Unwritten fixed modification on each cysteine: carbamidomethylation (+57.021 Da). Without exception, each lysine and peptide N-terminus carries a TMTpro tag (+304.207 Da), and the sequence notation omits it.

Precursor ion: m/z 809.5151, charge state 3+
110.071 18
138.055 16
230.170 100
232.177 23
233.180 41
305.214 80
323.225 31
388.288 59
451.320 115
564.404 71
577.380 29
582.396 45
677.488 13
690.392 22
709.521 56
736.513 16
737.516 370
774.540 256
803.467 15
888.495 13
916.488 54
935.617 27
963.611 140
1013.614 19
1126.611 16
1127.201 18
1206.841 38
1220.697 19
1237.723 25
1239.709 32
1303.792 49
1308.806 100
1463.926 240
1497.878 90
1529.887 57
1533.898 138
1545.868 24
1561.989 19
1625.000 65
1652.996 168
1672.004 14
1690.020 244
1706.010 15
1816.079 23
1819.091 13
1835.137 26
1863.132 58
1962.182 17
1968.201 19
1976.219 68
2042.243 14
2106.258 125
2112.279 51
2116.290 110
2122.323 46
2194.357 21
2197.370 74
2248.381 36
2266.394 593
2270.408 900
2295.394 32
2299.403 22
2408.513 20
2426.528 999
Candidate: KPEPCKPILK (secure)
Modifications: only the fixed ones; Calculated mass: 2425.5237 Da; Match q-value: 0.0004; Protein: Syntaxin-binding protein 5 (Stxbp5, Q9WU70); Neutral mass: 2425.523 Da
Annotated peaks: {"y1 +K": 451.32, "y2 +L": 564.40, "y3 +I": 677.49, "y4 +P": 774.54, "y5 +K": 1206.84, "y7 +PC": 1463.93, "y9 +PE": 1690.02, "b1 +K": 737.52, "b3 +PE": 963.61, "b5 +PC": 1220.70, "b6 +K": 1653.00, "b8 +PI": 1863.13, "b9 +L": 1976.22, "y9-H2O": 1672.00, "a1": 709.52, "a3": 935.62, "a6": 1625.00, "a8": 1835.14, "precursor": 2426.53, "PCK internal": 690.39, "PEPCK internal": 916.49, "PCKPIL internal": 1013.61, "intact tag": 305.21}

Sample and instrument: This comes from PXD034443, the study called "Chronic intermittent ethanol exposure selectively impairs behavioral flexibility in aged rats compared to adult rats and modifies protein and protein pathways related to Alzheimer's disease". Species: Rattus norvegicus. Experimental condition: material: hippocampus; time: young adult (8 weeks old at start); tmt mix: ethanol gavage and water gavage rats; fraction: 19. Enzyme: trypsin. Spectra were acquired on Q Exactive HF.